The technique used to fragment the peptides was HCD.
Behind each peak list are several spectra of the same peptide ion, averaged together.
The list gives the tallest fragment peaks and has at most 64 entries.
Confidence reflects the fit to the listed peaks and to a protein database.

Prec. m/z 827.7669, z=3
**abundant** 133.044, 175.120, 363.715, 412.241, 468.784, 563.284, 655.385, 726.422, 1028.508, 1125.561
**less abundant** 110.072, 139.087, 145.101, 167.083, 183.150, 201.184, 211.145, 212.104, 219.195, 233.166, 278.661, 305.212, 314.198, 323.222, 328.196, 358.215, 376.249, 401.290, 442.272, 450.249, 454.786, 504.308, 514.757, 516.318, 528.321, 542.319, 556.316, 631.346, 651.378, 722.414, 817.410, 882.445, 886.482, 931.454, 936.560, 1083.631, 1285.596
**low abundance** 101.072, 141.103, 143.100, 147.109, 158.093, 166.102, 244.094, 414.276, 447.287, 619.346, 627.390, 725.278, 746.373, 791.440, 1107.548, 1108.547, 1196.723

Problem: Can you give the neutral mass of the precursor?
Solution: (m/z − 1.00728) × 3 = 2480.279 Da.

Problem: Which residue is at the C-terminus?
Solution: Arginine (R)

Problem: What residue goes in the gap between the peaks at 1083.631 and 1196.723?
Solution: The residue mass of leucine or isoleucine (L/I) is 113.084, which matches the gap of 113.092.

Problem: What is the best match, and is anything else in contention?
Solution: [iTRAQ8plex]-HNVAPIFIC[Carbamidomethyl]PPNADDDLLR (confidence 99%)

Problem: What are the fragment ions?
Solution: 110.07 imm(H); 133.04 imm(C(cam)); 158.09 y_1-17; 175.12 y_1; 183.15 internal PI-28; 211.15 internal PI; 212.10 internal PN; 278.66 b_2^2+; 305.21 whole tag; 328.20 b_3^2+; 358.22 internal PIF; 363.72 b_4^2+; 401.29 y_3; 412.24 b_5^2+; 414.28 a_1; 442.27 b_1; 468.78 b_6^2+; 514.76 y_9^2+; 516.32 y_4; 528.32 a_2; 542.32 b_7^2+; 556.32 b_2; 563.28 y_10^2+; 627.39 a_3; 631.35 y_5; 655.39 b_3; 726.42 b_4; 746.37 y_6; 817.41 y_7; 931.45 y_8; 936.56 b_6; 1028.51 y_9; 1083.63 b_7; 1107.55 y_10-18; 1108.55 y_10-17; 1125.56 y_10; 1196.72 b_8; 1285.60 y_11

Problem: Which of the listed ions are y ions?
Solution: y1, y3, y4, y5, y6, y7, y8, y9, y10 and y11.